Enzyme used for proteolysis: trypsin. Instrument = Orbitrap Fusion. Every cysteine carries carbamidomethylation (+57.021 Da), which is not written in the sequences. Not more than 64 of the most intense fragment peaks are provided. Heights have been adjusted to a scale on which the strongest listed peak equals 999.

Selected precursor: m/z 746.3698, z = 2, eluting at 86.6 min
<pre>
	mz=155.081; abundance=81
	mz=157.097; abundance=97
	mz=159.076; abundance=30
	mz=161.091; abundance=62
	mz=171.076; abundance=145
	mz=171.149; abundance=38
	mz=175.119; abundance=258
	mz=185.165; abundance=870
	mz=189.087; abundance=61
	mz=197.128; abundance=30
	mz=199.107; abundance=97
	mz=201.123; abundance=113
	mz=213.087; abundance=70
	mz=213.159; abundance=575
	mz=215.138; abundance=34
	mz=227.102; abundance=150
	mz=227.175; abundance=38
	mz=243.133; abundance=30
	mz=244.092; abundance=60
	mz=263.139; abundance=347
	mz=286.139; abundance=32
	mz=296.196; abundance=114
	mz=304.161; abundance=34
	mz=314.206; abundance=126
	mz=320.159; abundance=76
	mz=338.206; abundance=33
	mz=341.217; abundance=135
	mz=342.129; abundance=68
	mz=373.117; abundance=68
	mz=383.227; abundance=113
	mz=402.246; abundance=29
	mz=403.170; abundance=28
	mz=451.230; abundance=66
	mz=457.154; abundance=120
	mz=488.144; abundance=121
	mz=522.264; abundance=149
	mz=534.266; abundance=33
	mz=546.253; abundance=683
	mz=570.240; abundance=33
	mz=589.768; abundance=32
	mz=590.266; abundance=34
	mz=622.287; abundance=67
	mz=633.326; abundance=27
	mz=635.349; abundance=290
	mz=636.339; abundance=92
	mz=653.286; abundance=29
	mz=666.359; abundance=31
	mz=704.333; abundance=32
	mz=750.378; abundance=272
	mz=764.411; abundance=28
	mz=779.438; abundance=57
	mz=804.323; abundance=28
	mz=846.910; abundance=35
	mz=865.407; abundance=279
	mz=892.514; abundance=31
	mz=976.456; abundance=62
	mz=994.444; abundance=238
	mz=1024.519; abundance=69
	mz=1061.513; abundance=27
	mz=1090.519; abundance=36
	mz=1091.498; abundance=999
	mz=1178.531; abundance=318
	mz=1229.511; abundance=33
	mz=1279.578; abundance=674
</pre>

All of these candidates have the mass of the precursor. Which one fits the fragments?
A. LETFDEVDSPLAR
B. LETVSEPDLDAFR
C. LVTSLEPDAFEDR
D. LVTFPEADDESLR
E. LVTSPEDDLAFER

E; LVTSPEDDLAFER.

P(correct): 99%
Fragment assignments:
TS-CO internal	161.091
TS-H2O internal	171.076
y1	175.119
a2	185.165
TS internal	189.087
PE-CO internal	199.107
VT internal	201.123
b2	213.159
PE internal	227.102
TSP internal	286.139
b3-H2O	296.196
y2	304.161
b3	314.206
PED internal	342.129
b4-H2O	383.227
y3	451.230
PEDD internal	457.154
y4	522.264
y9++	546.253
PEDDL internal	570.240
y10++	589.768
y10++ isotope	590.266
y5	635.349
y6	750.378
y7	865.407
y8	994.444
y9	1091.498
y10	1178.531
y11	1279.578